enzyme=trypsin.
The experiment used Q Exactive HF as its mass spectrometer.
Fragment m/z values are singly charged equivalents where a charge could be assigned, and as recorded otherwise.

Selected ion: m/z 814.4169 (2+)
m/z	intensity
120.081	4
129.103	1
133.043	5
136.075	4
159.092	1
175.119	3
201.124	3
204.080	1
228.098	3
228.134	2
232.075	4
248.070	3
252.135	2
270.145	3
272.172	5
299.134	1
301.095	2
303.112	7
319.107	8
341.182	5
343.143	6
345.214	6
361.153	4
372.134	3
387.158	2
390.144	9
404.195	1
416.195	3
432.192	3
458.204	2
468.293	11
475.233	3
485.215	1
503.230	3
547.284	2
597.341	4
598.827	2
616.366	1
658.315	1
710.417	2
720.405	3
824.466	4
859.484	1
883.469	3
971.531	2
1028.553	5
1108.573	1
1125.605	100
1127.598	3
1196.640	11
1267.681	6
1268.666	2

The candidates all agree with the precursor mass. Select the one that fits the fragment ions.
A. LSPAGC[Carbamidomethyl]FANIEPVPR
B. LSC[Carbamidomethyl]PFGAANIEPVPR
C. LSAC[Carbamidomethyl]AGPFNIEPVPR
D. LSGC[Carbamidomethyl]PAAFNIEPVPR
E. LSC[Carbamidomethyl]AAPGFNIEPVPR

Final answer: E, LSC[Carbamidomethyl]AAPGFNIEPVPR. The matched b and y ions number 7 for A, 10 for B, 13 for C, 8 for D and 16 for E.

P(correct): 0.99
Assigned peaks: imm F at 120.08, imm C(cam) at 133.04, y1 at 175.12, b2 at 201.12, internal C[Carbamidomethyl]A-CO at 204.08, internal NI at 228.13, internal C[Carbamidomethyl]A at 232.08, internal SC[Carbamidomethyl] at 248.07, y2 at 272.17, internal SC[Carbamidomethyl]A-H2O at 301.10, internal C[Carbamidomethyl]AA at 303.11, internal SC[Carbamidomethyl]A at 319.11, b3-H2O at 343.14, b3 at 361.15, internal SC[Carbamidomethyl]AA at 390.14, a4 at 404.20, internal PGFN at 416.20, b4 at 432.19, y4 at 468.29, a5 at 475.23, b5-H2O at 485.22, b5 at 503.23, y5 at 597.34, y11 2+ at 598.83, internal PGFNIE at 658.32, y6 at 710.42, y7 at 824.47, y8 at 971.53, y9 at 1028.55, y10-NH3 at 1108.57, y10 at 1125.61, y11 at 1196.64, y12 at 1267.68